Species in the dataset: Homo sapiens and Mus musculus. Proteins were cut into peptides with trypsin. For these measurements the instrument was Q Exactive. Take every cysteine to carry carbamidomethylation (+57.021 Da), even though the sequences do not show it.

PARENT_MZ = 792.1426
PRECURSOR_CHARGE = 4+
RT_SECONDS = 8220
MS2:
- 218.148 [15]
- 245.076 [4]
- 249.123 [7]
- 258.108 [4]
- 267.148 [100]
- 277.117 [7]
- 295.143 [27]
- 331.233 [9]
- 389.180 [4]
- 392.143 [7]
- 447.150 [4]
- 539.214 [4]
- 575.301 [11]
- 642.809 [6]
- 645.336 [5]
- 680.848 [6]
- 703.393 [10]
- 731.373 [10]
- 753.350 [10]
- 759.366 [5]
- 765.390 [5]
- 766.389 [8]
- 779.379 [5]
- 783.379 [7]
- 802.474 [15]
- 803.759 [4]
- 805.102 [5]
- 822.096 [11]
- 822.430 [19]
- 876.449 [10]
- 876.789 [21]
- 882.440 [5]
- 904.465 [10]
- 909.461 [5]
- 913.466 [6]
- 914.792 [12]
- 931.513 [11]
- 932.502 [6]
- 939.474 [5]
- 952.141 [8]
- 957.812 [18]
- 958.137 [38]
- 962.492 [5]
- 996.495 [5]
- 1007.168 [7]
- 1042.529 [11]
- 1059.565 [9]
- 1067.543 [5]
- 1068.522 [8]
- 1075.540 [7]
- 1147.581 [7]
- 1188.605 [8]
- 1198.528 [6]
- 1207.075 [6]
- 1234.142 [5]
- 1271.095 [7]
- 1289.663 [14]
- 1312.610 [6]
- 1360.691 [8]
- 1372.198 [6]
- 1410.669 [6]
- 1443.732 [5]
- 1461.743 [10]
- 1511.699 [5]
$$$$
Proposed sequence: FFEDYGLFMREGIVTATEQEVKEDIAK, 99%
PTMs: none; Intensity explained: 66%; Bonds covered: 16 of 26; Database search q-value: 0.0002; Organism: Homo sapiens; Measured neutral mass: 3164.541 Da
Fragment ions: 218.148 -> y2 | 331.233 -> y3 | 575.301 -> y5 | 703.393 -> y6 | 802.474 -> y7 | 931.513 -> y8 | 1059.565 -> y9 | 1188.605 -> y10 | 1289.663 -> y11 | 645.336 -> y11++ | 1360.691 -> y12 | 680.848 -> y12++ | 1461.743 -> y13 | 731.373 -> y13++ | 1147.581 -> y20++ | 765.390 -> y20+++ | 822.096 -> y22+++ | 876.449 -> y23+++ | 914.792 -> y24+++ | 957.812 -> y25+++ | 295.143 -> b2 | 539.214 -> b4 | 1042.529 -> y9-NH3 | 1443.732 -> y13-H2O | 267.148 -> a2 | 245.076 -> int. ED | 249.123 -> int. FE-CO | 258.108 -> int. EQ | 277.117 -> int. FE | 392.143 -> int. FED | 822.430 -> y22+++ isotope | 876.789 -> y23+++ isotope